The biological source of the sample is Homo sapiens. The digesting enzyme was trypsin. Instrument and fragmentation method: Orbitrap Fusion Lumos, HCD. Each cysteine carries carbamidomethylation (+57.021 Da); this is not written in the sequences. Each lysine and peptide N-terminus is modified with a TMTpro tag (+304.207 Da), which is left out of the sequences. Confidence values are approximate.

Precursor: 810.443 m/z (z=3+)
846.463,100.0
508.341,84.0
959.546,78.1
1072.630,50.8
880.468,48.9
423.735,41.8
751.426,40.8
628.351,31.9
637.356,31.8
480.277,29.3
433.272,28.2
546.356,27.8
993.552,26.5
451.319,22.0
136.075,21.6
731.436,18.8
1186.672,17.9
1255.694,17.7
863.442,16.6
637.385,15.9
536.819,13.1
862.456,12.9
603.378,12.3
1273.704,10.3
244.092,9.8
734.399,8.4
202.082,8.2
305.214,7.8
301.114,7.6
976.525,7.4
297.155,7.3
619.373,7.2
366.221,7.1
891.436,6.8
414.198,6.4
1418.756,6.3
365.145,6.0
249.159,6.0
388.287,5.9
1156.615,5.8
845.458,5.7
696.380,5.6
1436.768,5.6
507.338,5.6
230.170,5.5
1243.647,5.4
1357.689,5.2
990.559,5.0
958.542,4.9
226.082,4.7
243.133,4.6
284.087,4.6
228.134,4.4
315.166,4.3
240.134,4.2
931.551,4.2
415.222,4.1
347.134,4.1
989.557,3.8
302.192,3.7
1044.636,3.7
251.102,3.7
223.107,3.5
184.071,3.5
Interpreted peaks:
451.319,y1
508.341,y2
637.385,y3
751.426,y4
880.468,y5
993.552,y6
1156.615,y7
1243.647,y8
1357.689,y9
433.272,b1
546.356,b2
603.378,b3
731.436,b4
846.463,b5
959.546,b6
1072.630,b7
1186.672,b8
1273.704,b9
1436.768,b10
619.373,y3-H2O
734.399,y4-NH3
862.456,y5-H2O
863.442,y5-NH3
976.525,y6-NH3
1255.694,b9-H2O
1418.756,b10-H2O
931.551,a6
1044.636,a7
184.071,internal NS-H2O
202.082,internal NS
223.107,internal SY-CO
228.134,internal LN
243.133,internal IE
244.092,internal QD
251.102,internal SY
297.155,internal LNS-H2O
301.114,internal GQD
315.166,internal LNS
347.134,internal NSY-H2O
365.145,internal NSY
414.198,internal LGQD
136.075,imm Y
305.214,tag ion
Peptide matches:
- QLGQDLLNSYIENEGK | 0.99
Modified residues: only the fixed ones
Calculated mass: 2428.3095 Da
Intensity explained: 77%
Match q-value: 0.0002
Protein's organism: Homo sapiens
Neutral mass: 2428.307 Da
Order not fixed by the main ion series: none